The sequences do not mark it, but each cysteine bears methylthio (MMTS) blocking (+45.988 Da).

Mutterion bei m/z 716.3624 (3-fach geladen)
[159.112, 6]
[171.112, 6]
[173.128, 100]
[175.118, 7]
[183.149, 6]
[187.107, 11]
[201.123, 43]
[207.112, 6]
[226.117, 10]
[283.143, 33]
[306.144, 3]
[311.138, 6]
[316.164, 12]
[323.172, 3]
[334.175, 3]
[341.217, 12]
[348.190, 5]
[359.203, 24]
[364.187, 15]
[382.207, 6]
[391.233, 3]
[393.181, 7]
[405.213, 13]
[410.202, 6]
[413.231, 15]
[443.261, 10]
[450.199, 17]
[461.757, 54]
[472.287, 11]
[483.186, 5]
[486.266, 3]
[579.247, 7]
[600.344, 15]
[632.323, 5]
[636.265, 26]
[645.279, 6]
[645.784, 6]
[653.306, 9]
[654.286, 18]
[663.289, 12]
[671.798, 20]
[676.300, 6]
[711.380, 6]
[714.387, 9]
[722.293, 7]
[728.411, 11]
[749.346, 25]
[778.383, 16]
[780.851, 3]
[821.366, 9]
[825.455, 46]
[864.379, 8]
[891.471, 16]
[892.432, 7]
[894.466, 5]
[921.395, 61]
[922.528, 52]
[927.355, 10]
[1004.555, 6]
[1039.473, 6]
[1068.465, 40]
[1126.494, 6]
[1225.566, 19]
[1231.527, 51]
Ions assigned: y1 (175.12) | y3 (359.20) | y4 (472.29) | y5 (600.34) | y7 (825.46) | y7^2 (413.23) | y8^2 (461.76) | b2 (187.11) | b3 (334.18) | b4 (405.21) | b8 (894.47) | b11 (1225.57) | y6-17 (711.38) | b3-18 (316.16) | b5-18 (486.27) | b12-17^2 (653.31) | a2 (159.11) | internal SFA (306.14) | internal PPQ (323.17)
Suggested sequence: VSFAVDKFESDPPQQLPSR [very high]
Molecular formula: C96H147N25O31; Monoisotopic mass: 2146.0695 Da; Explained intensity: 26%; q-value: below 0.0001; Taxon: Saccharomyces cerevisiae; Observed mass: 2146.065 Da

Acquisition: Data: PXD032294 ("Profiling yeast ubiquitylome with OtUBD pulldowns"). The sample analysed here came from Saccharomyces cerevisiae. Conditions of this sample: material: whole cell lysate, affinity pulldown eluate; medium: YPD; time: mid-exponential phase. For digestion, trypsin was used. Instrument for these spectra: Q Exactive.